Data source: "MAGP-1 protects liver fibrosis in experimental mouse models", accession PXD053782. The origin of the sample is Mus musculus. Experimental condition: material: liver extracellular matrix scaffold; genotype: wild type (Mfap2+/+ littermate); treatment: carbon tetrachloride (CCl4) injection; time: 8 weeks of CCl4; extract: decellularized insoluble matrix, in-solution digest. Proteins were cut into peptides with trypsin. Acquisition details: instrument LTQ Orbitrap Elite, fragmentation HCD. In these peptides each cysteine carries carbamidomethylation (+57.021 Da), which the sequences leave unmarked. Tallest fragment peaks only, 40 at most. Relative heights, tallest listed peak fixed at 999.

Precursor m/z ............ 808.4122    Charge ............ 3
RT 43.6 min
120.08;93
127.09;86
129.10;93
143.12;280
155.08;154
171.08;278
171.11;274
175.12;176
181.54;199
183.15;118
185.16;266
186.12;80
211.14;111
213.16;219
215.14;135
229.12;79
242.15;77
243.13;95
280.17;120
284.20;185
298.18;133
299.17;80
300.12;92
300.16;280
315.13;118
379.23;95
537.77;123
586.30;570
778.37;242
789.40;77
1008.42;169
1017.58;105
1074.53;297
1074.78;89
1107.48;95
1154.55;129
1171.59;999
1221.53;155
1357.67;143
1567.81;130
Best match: AVELEGEQPISVPPSTNHTVYR (prob. 90%)
Mods: none; Elemental formula: C106H167N29O36; Theoretical neutral mass: 2422.2129 Da; Bond coverage: 8 of 21; Taxon: Mus musculus; Measured neutral mass: 2422.215 Da; Peptide ends: one end was not made by the enzyme; Order not shown by the fragments: A1-V2, L4-Q8, P9-I10, S11-V12, P14-T16, N17-Y21
Peaks accounted for: a(2) at 143.12, b(2) at 171.11, y(1) at 175.12, int(PI-CO) at 183.15, int(PI) at 211.14, int(EL-CO) at 215.14, int(VE) at 229.12, int(EL) at 243.13, int(PIS-H2O) at 280.17, int(PIS) at 298.18, b(3) at 300.16, int(GEQ) at 315.13, y(9)^2 at 537.77, y(10)^2 at 586.30, y(6) at 789.40, y(9) at 1074.53, y(10)-NH3 at 1154.55, y(10) at 1171.59, y(12) at 1357.67, y(14) at 1567.81